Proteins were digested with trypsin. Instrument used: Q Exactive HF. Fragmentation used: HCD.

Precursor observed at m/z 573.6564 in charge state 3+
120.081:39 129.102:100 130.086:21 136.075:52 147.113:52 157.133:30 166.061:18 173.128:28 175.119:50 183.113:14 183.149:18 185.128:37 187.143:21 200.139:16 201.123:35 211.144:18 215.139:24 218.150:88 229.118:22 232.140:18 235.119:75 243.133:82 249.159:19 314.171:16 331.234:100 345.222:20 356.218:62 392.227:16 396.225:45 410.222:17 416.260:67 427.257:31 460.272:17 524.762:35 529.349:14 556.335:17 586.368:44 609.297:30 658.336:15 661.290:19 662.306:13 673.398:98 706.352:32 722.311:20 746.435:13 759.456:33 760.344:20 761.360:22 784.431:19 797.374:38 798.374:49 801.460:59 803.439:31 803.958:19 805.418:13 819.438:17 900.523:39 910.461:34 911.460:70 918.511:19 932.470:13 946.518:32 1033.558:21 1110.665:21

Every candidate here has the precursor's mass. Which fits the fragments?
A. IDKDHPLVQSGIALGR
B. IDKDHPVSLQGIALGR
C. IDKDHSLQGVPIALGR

A, namely IDKDHPLVQSGIALGR.

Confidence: 0.99
Labelled peaks: 175.119 -> y1+; 232.140 -> y2+; 345.222 -> y3+; 416.260 -> y4+; 529.349 -> y5+; 586.368 -> y6+; 673.398 -> y7+; 801.460 -> y8+; 900.523 -> y9+; 1110.665 -> y11+; 803.439 -> y15++; 229.118 -> b2+; 609.297 -> b5+; 706.352 -> b6+; 819.438 -> b7+; 410.222 -> b7++; 918.511 -> b8+; 784.431 -> y8-NH3+; 392.227 -> y8-H2O++; 201.123 -> a2+